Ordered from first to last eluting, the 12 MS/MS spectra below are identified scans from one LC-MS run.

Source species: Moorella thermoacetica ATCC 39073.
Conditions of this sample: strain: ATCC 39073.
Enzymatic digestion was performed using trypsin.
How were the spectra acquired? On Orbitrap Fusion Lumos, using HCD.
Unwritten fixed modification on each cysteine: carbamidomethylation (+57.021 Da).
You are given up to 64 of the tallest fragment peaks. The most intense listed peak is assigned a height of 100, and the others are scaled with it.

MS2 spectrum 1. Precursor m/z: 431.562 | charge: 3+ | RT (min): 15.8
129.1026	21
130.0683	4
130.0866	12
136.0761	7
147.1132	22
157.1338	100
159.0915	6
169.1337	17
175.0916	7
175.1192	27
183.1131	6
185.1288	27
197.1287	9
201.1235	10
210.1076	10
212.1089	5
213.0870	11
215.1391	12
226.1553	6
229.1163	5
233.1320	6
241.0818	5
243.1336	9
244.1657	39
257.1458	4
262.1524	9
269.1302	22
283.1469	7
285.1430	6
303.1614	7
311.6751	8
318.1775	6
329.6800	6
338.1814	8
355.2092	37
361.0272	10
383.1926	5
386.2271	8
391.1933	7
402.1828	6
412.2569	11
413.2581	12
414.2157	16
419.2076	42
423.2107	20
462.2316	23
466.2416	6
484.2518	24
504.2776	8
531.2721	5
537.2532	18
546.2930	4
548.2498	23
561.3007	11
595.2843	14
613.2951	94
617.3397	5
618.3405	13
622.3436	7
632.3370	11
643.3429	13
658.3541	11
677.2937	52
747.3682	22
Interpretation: REHNIPDIGNK
Certainty: 0.90
Competing matches: none
Theoretical neutral mass: 1291.6633 Da; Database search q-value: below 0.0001; Measured neutral mass: 1291.664 Da; Order not shown by the fragments: R1-H3, D7-I8, G9-N10
Fragment annotation: 129.1026 -> y1-18; 130.0866 -> y1-17; 147.1132 -> y1; 212.1089 -> b3(2+); 269.1302 -> b4(2+); 318.1775 -> y3; 423.2107 -> b3; 537.2532 -> b4; 546.2930 -> y5; 643.3429 -> y6

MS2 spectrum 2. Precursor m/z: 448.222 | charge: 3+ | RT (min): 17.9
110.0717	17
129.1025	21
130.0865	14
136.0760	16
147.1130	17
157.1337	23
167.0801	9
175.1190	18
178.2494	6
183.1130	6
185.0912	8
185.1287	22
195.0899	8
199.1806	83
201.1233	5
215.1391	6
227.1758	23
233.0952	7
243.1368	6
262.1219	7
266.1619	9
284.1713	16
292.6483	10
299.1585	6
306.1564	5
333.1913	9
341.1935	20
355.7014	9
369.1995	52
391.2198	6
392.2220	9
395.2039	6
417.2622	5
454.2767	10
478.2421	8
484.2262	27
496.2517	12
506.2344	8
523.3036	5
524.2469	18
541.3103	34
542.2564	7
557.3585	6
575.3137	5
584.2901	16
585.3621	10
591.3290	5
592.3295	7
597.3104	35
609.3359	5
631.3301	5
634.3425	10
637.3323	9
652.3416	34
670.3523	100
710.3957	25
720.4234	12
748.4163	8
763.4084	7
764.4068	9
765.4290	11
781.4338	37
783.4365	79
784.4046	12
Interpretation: EMVAQSIHNASR
Certainty: 0.90
Competing matches: none
Theoretical neutral mass: 1341.6459 Da; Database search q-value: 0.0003; Measured neutral mass: 1341.644 Da; Order not shown by the fragments: E1-Q5, S6-I7, H8-N9, A10-S11
Fragment annotation: 110.0717 -> Imm-H; 175.1190 -> y1; 233.0952 -> a2; 292.6483 -> y5(2+); 333.1913 -> y3; 584.2901 -> y5; 784.4046 -> y7
Likely also present: ILESLGHK [z=2] - 147.1130 -> y1; 227.1758 -> b2; 284.1713 -> y2; 341.1935 -> y3; 454.2767 -> y4; 541.3103 -> y5; 670.3523 -> y6; 783.4365 -> y7

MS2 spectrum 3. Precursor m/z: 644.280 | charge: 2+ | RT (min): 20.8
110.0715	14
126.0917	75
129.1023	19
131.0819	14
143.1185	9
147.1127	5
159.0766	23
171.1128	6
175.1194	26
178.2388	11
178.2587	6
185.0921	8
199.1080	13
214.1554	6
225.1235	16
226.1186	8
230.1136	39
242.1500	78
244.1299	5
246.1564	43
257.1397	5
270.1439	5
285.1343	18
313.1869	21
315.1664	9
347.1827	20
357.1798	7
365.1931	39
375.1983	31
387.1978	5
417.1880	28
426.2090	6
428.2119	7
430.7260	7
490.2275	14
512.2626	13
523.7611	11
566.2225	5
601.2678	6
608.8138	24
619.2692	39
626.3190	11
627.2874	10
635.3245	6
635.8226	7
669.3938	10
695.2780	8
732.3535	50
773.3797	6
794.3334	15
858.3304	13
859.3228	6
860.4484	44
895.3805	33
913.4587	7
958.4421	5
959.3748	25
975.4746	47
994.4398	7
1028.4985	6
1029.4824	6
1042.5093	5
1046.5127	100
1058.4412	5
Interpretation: SAAVTYEDM[Oxidation]ER
Certainty: 0.90
Competing matches: none
Theoretical neutral mass: 1286.5449 Da; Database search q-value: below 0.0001; Measured neutral mass: 1286.545 Da; Order not shown by the fragments: S1-A2, D8-E10
Fragment annotation: 131.0819 -> a2; 159.0766 -> b2; 175.1194 -> y1; 230.1136 -> b3; 387.1978 -> y3-64; 566.2225 -> y4; 695.2780 -> y5; 794.3334 -> y6-64; 858.3304 -> y6; 895.3805 -> y7-64; 959.3748 -> y7; 1058.4412 -> y8

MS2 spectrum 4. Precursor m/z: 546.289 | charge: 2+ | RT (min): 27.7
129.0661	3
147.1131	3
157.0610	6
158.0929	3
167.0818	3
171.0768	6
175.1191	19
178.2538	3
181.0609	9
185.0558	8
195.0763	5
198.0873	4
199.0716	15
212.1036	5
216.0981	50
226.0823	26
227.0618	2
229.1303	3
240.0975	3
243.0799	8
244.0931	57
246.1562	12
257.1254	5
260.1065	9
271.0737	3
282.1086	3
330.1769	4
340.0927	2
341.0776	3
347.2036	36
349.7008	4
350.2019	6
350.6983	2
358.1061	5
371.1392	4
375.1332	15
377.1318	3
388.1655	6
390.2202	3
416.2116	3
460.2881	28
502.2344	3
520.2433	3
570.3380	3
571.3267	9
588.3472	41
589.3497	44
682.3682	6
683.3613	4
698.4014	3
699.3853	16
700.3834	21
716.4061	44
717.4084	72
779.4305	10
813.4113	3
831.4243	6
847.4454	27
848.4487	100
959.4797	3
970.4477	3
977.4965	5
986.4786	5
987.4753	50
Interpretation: NPTPGTYTIK
Certainty: 0.90
Competing matches: none
Theoretical neutral mass: 1090.5659 Da; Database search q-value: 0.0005; Measured neutral mass: 1090.563 Da; Order not shown by the fragments: N1-P2, P4-I9
Fragment annotation: 147.1131 -> y1; 195.0763 -> b2-17; 212.1036 -> b2; 390.2202 -> y7(2+); 779.4305 -> y7
Likely also present: NEMQQITAR [z=2] - 175.1191 -> y1; 244.0931 -> b2; 246.1562 -> y2; 347.2036 -> y3; 375.1332 -> b3; 460.2881 -> y4; 588.3472 -> y5; 716.4061 -> y6; 847.4454 -> y7

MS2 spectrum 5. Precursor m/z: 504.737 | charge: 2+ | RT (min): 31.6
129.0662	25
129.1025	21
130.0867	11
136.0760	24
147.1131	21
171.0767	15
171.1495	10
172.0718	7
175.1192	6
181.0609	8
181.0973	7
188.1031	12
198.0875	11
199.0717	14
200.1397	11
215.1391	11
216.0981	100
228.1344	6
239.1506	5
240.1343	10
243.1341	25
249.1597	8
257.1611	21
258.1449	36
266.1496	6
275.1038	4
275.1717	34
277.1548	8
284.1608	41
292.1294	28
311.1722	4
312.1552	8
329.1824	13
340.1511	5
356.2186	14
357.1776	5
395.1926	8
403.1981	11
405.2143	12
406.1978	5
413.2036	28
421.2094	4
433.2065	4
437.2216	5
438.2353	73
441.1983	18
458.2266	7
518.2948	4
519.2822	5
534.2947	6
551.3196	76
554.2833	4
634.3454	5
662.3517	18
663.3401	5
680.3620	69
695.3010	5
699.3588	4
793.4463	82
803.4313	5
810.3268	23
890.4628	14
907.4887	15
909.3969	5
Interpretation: VVDFDEER
Certainty: 0.90
Competing matches: none
Theoretical neutral mass: 1007.4560 Da; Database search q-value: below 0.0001; Measured neutral mass: 1007.459 Da; Order not shown by the fragments: F4-D5
Fragment annotation: 171.1495 -> a2; 175.1192 -> y1; 433.2065 -> y3; 695.3010 -> y5; 810.3268 -> y6; 909.3969 -> y7
Likely also present: TNLEIYQK [z=2] - 147.1131 -> y1; 216.0981 -> b2; 275.1717 -> y2; 329.1824 -> b3; 438.2353 -> y3; 458.2266 -> b4; 551.3196 -> y4; 680.3620 -> y5; 793.4463 -> y6; 907.4887 -> y7

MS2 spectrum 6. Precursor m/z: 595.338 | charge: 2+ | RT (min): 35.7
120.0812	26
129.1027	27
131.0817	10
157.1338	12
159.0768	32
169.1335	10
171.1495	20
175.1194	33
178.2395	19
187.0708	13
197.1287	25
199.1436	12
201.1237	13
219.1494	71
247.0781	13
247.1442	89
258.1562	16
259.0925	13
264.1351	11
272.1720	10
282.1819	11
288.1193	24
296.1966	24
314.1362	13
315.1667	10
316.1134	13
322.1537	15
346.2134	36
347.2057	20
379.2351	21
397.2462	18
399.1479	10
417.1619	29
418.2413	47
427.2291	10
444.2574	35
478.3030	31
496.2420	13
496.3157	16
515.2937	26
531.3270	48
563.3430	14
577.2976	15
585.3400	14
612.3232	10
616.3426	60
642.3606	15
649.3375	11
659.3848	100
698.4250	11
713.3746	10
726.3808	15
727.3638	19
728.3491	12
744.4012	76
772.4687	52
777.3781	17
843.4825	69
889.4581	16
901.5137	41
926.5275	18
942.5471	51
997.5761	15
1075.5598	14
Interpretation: FVVVQTAPATR with an M+1 precursor
Certainty: 0.90
Competing matches: none
Theoretical neutral mass: 1187.6663 Da; Measured neutral mass: 1188.661 Da (M+1 peak); Order not shown by the fragments: F1-V2, A9-T10
Fragment annotation: 120.0812 -> Imm-F; 171.1495 -> internal-VV-28; 175.1194 -> y1; 199.1436 -> internal-VV; 219.1494 -> a2; 247.1442 -> b2; 258.1562 -> y2-18; 346.2134 -> b3; 347.2057 -> y3; 427.2291 -> y4-17; 444.2574 -> y4; 515.2937 -> y5; 616.3426 -> y6; 744.4012 -> y7; 942.5471 -> y9
Likely also present: TGEEIQIAATR [z=2] - 159.0768 -> b2; 288.1193 -> b3; 417.1619 -> b4; 418.2413 -> y4; 531.3270 -> y5; 659.3848 -> y6; 772.4687 -> y7; 901.5137 -> y8

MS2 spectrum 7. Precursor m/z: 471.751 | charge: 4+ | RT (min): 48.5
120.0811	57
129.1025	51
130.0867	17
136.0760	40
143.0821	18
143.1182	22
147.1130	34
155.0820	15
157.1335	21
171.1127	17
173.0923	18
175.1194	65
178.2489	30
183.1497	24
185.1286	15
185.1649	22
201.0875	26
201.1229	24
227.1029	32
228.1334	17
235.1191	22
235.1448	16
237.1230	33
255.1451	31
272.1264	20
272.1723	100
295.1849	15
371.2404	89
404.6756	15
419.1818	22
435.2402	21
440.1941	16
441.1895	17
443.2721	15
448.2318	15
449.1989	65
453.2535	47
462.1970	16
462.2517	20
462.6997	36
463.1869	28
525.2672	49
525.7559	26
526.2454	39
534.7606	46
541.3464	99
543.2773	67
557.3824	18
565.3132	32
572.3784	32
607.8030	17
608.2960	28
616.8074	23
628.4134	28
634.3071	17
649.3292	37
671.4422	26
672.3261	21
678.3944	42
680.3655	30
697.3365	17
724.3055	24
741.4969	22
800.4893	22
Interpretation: EGLKDPHYQFQAVVPR
Certainty: 0.90
Competing matches: none
Theoretical neutral mass: 1882.9690 Da; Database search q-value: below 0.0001; Measured neutral mass: 1882.975 Da; Order not shown by the fragments: E1-D5, P6-Q9, A12-V13
Fragment annotation: 120.0811 -> Imm-F; 136.0760 -> Imm-Y; 175.1194 -> y1; 255.1451 -> y2-17; 272.1723 -> y2; 371.2404 -> y3; 525.2672 -> b5-18; 525.7559 -> b9-18(2+); 526.2454 -> internal-PHYQ; 534.7606 -> b9(2+); 541.3464 -> y5; 543.2773 -> b5; 608.2960 -> b10(2+); 672.3261 -> b11(2+)

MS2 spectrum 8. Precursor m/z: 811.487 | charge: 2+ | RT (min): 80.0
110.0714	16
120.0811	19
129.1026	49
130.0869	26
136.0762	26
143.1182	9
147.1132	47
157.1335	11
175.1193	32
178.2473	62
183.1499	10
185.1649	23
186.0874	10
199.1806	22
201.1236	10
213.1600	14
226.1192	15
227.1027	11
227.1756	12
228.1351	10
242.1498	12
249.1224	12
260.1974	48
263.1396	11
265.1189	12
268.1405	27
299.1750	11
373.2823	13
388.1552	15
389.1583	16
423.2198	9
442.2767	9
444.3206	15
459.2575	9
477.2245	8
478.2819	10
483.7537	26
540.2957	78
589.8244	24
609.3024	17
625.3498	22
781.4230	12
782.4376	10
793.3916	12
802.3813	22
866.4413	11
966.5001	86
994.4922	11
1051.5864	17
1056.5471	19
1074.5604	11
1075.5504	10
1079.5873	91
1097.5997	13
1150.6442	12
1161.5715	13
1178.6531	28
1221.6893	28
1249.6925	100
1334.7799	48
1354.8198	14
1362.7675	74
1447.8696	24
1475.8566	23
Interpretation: [Gln->pyro-Glu]-QRPITTTGQLVAIIK
Certainty: 0.99
Competing matches: none
Theoretical neutral mass: 1620.9563 Da; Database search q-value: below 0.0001; Measured neutral mass: 1620.959 Da; Order not shown by the fragments: Q1-R2, P3-I4, G8-Q9
Fragment annotation: 129.1026 -> y1-18; 130.0869 -> y1-17; 147.1132 -> y1; 185.1649 -> internal-LV-28; 186.0874 -> internal-GQ; 199.1806 -> internal-II-28; 213.1600 -> internal-LV; 227.1756 -> internal-II; 242.1498 -> internal-QL; 260.1974 -> y2; 268.1405 -> b2; 373.2823 -> y3; 444.3206 -> y4; 478.2819 -> b4; 483.7537 -> b9(2+); 540.2957 -> b10(2+); 589.8244 -> b11(2+); 625.3498 -> b12(2+); 781.4230 -> b7; 966.5001 -> b9; 1051.5864 -> a10; 1079.5873 -> b10; 1178.6531 -> b11; 1221.6893 -> a12; 1249.6925 -> b12; 1334.7799 -> a13; 1354.8198 -> y13; 1362.7675 -> b13; 1447.8696 -> a14; 1475.8566 -> b14

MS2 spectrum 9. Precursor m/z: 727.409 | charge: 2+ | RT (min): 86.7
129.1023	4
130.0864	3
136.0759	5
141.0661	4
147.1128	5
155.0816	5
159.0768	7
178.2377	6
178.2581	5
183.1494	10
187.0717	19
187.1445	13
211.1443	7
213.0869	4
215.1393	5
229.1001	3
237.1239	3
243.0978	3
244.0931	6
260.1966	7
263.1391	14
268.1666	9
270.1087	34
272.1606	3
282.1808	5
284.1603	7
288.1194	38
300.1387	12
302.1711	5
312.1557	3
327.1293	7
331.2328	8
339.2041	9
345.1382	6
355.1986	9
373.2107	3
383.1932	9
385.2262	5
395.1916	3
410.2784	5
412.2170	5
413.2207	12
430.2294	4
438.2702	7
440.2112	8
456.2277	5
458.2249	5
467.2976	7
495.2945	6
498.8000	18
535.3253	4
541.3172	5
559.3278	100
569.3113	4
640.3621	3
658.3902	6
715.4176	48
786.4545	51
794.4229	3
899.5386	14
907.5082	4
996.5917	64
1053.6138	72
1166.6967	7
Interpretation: GETLGPLAGVPMALK
Certainty: 0.99
Competing matches: none
Theoretical neutral mass: 1452.8010 Da; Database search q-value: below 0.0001; Measured neutral mass: 1452.803 Da; Order not shown by the fragments: G1-E2, P11-M12
Fragment annotation: 129.1023 -> y1-18; 130.0864 -> y1-17; 147.1128 -> y1; 155.0816 -> internal-GP; 159.0768 -> a2; 183.1494 -> internal-PL-28; 187.0717 -> b2; 187.1445 -> internal-TL-28; 211.1443 -> internal-PL; 215.1393 -> internal-TL; 229.1001 -> internal-PM; 260.1966 -> y2; 268.1666 -> internal-LGP; 270.1087 -> b3-18; 272.1606 -> internal-TLG; 282.1808 -> internal-PLA; 288.1194 -> b3; 300.1387 -> internal-PMA; 331.2328 -> y3; 339.2041 -> internal-GPLA; 383.1932 -> b4-18; 413.2207 -> internal-PMAL; 430.2294 -> a5; 438.2702 -> internal-PLAGV; 440.2112 -> b5-18; 458.2249 -> b5; 498.8000 -> y10(2+); 535.3253 -> internal-PLAGVP; 559.3278 -> y5; 658.3902 -> y6; 715.4176 -> y7; 786.4545 -> y8; 899.5386 -> y9; 996.5917 -> y10; 1053.6138 -> y11; 1166.6967 -> y12

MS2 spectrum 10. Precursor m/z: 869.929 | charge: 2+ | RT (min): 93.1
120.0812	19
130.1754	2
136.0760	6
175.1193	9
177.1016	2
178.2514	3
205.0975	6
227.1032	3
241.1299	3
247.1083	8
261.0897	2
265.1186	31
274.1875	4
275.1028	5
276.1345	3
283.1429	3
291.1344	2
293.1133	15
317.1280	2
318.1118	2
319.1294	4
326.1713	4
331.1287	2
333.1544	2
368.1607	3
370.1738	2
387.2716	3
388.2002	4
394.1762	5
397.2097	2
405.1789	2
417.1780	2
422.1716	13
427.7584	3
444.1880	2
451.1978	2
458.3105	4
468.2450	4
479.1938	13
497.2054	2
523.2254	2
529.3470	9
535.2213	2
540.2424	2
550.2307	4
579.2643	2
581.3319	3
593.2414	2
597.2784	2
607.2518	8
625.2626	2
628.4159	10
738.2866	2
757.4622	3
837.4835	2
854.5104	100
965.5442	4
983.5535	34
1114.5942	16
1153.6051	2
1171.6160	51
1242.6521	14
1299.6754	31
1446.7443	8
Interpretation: EYFGAGMEPEVAAIVR
Certainty: 0.99
Competing matches: none
Theoretical neutral mass: 1737.8396 Da; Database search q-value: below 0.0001; Measured neutral mass: 1737.843 Da; Order not shown by the fragments: E1-Y2
Fragment annotation: 120.0812 -> Imm-F; 136.0760 -> Imm-Y; 175.1193 -> y1; 177.1016 -> internal-FG-28; 205.0975 -> internal-FG; 227.1032 -> internal-EP; 261.0897 -> internal-ME; 265.1186 -> a2; 274.1875 -> y2; 275.1028 -> b2-18; 276.1345 -> internal-FGA; 293.1133 -> b2; 317.1280 -> internal-GAGM; 318.1118 -> internal-GME; 326.1713 -> internal-PEV; 333.1544 -> internal-FGAG; 368.1607 -> internal-YFG; 387.2716 -> y3; 397.2097 -> internal-PEVA; 422.1716 -> b3-18; 427.7584 -> y8(2+); 458.3105 -> y4; 468.2450 -> internal-PEVAA; 479.1938 -> b4-18; 497.2054 -> b4; 529.3470 -> y5; 550.2307 -> b5-18; 581.3319 -> internal-PEVAAI; 607.2518 -> b6-18; 625.2626 -> b6; 628.4159 -> y6; 738.2866 -> b7-18; 757.4622 -> y7; 837.4835 -> y8-17; 854.5104 -> y8; 965.5442 -> y9-18; 983.5535 -> y9; 1114.5942 -> y10; 1153.6051 -> y11-18; 1171.6160 -> y11; 1242.6521 -> y12; 1299.6754 -> y13; 1446.7443 -> y14

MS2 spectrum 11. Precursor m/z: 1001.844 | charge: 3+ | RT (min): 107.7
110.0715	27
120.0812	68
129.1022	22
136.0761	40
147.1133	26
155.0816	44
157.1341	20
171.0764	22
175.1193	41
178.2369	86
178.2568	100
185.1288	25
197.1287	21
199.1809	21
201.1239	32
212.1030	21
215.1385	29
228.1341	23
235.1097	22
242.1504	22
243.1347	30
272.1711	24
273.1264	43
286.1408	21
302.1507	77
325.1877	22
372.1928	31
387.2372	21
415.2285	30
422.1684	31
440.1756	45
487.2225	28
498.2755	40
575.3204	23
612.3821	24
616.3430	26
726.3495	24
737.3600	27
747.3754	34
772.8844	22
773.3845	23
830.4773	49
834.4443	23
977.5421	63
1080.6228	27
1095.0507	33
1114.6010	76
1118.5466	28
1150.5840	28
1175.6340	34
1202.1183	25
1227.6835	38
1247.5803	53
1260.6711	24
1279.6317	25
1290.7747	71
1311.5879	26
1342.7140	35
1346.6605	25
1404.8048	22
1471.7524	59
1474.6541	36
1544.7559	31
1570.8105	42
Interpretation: GEPGFLTLASTDMLVEDIHFTLATATPR
Certainty: 0.90
Competing matches: none
Theoretical neutral mass: 3002.5059 Da; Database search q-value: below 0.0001; Measured neutral mass: 3002.510 Da; Order not shown by the fragments: G1-L6, T7-L8, A9-L14, T21-L22, A23-T26
Fragment annotation: 110.0715 -> Imm-H; 120.0812 -> Imm-F; 175.1193 -> y1; 272.1711 -> y2; 302.1507 -> internal-PGF; 616.3430 -> y6; 830.4773 -> y8; 977.5421 -> y9; 1095.0507 -> y20(2+); 1114.6010 -> y10; 1202.1183 -> y22(2+); 1227.6835 -> y11; 1342.7140 -> y12; 1471.7524 -> y13; 1570.8105 -> y14

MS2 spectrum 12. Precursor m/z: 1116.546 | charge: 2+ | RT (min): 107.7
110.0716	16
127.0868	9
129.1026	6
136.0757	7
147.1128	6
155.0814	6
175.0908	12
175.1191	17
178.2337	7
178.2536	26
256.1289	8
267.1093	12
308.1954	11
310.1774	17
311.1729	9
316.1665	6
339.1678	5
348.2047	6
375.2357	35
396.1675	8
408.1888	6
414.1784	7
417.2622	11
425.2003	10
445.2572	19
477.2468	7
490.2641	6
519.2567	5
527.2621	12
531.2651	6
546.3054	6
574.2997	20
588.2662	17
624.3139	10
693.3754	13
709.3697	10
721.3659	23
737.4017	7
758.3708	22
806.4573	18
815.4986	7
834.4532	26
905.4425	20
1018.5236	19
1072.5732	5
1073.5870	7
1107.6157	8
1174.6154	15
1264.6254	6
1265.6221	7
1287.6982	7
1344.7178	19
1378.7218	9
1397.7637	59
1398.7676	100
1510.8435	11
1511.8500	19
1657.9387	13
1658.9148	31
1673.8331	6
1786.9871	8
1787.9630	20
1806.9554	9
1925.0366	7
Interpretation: AMEGGIDDVGLGVLFGLYDYK
Certainty: 0.99
Competing matches: none
Theoretical neutral mass: 2231.0820 Da; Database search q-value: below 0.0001; Measured neutral mass: 2231.077 Da; Order not shown by the fragments: A1-I6, D7-V9, G12-V13, G16-L17
Fragment annotation: 129.1026 -> y1-18; 136.0757 -> Imm-Y; 147.1128 -> y1; 175.0908 -> a2; 310.1774 -> y2; 425.2003 -> y3; 588.2662 -> y4; 758.3708 -> y6; 905.4425 -> y7; 1018.5236 -> y8; 1174.6154 -> y10; 1287.6982 -> y11; 1344.7178 -> y12; 1673.8331 -> y15